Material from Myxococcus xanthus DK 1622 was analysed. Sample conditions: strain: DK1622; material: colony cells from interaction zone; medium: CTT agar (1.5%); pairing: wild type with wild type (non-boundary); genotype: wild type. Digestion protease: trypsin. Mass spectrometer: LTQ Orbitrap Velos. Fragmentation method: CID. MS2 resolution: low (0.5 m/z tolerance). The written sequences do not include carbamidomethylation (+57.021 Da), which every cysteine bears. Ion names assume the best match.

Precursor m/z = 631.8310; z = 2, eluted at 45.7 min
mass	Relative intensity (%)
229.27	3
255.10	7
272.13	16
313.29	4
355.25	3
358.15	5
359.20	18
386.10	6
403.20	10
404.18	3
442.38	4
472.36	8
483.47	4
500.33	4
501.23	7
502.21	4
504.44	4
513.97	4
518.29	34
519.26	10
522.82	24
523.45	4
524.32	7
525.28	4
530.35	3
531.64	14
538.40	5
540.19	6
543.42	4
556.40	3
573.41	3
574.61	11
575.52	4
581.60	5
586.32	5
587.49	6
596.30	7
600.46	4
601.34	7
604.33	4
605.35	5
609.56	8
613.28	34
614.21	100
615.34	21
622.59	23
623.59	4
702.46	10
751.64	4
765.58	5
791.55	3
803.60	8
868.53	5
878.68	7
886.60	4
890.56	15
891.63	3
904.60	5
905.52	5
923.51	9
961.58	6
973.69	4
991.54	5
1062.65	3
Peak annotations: 272.13 = y2 +PR, 359.20 = y3 +S, 472.36 = y4 +L, 601.34 = y5 +E, 702.46 = y6 +T, 803.60 = y7 +T, 890.56 = y8 +S, 961.58 = y9 +A, 1062.65 = y10 +T, 791.55 = b8, 904.60 = b9 +L, 991.54 = b10 +S, 522.82 = y10-18^2+, 355.25 = b4-18, 442.38 = b5-18, 543.42 = b6-18, 886.60 = b9-18, 891.63 = y8 M+1
Potential peptides: {"ISTASTTELSPR": "secure, 99%"}
Modified residues: none
Molecular formula: C52H91N15O21
Calculated monoisotopic mass: 1261.6514 Da
Precursor mass error: -3.1 ppm
Bonds covered: 9 of 11
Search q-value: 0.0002
Precursor neutral mass: 1261.647 Da
Order not fixed by the main ion series: I1-S2, P11-R12